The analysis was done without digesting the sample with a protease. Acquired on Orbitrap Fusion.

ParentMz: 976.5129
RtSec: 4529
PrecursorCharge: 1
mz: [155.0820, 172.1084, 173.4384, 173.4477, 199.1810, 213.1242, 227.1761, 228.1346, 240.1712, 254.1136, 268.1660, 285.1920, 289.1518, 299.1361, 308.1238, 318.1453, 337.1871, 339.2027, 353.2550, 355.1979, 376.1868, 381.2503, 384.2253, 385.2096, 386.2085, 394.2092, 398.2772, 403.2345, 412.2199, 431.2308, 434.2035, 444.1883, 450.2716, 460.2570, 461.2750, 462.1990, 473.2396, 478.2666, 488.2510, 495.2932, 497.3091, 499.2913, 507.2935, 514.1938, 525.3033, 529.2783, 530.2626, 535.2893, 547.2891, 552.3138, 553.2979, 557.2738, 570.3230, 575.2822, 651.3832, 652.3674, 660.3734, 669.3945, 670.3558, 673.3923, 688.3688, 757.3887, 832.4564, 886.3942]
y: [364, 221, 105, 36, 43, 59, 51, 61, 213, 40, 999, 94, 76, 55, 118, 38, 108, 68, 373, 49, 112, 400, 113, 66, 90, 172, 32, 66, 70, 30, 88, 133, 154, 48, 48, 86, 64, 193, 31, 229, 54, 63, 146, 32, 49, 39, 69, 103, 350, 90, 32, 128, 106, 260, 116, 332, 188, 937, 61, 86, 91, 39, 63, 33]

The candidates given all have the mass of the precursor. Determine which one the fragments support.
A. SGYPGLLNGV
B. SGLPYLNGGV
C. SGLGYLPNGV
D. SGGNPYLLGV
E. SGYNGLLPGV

Candidate A: SGYPGLLNGV. b and y ions matched: 7 for A, 2 for B, 5 for C, 1 for D and 3 for E.

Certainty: 99%
Marked peaks:
mz,ion
268.1660,int PGL
289.1518,y3
308.1238,b3
318.1453,int GYP
381.2503,int PGLL
384.2253,y4-H2O
431.2308,int YPGL
434.2035,a5
444.1883,b5-H2O
462.1990,b5
495.2932,int PGLLN
547.2891,a6
552.3138,int PGLLNG
557.2738,b6-H2O
575.2822,b6
652.3674,y7-NH3
660.3734,a7
669.3945,y7
670.3558,b7-H2O
688.3688,b7
832.4564,y8